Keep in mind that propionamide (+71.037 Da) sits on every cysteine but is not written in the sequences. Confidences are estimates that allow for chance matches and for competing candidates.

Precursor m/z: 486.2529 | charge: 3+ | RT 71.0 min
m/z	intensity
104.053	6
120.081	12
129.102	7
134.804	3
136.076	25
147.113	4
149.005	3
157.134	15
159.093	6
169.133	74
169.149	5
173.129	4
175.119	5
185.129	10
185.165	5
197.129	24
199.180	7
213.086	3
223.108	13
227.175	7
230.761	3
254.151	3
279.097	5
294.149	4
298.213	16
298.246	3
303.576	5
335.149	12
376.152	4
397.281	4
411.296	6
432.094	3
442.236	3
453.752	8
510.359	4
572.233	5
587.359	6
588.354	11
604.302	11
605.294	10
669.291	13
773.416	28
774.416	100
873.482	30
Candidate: ALLLVYDPDYM(ox)K [0.99]
Modified residues: oxidation on M11; Molecular formula: C68H105N13O20S; Theoretical neutral mass: 1455.7320 Da; Precursor error: +3.4 ppm; Intensity explained: 26%; Bond coverage: 8 of 11; Residues whose order the peaks leave open: A1-L2, Y6-D7, D9-Y10
Explained peaks: imm. M at 104.053, y(1)-18 at 129.102, imm. Y at 136.076, y(1) at 147.113, a(2) at 157.134, b(2) at 185.129, y(2) at 294.149, b(3) at 298.213, y(5)^2+ at 335.149, internal YDP at 376.152, b(4) at 411.296, b(5) at 510.359, y(4) at 572.233, y(5)-64 at 605.294, y(5) at 669.291

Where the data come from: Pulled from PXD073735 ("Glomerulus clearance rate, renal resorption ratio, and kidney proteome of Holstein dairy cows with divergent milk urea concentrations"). The biological material was derived from Bos taurus. Conditions of this sample: strain: German Holstein; material: kidney cortex and medulla; medium: total mixed ration, 15% crude protein. Cleaved with trypsin. Acquisition was done on Q Exactive HF.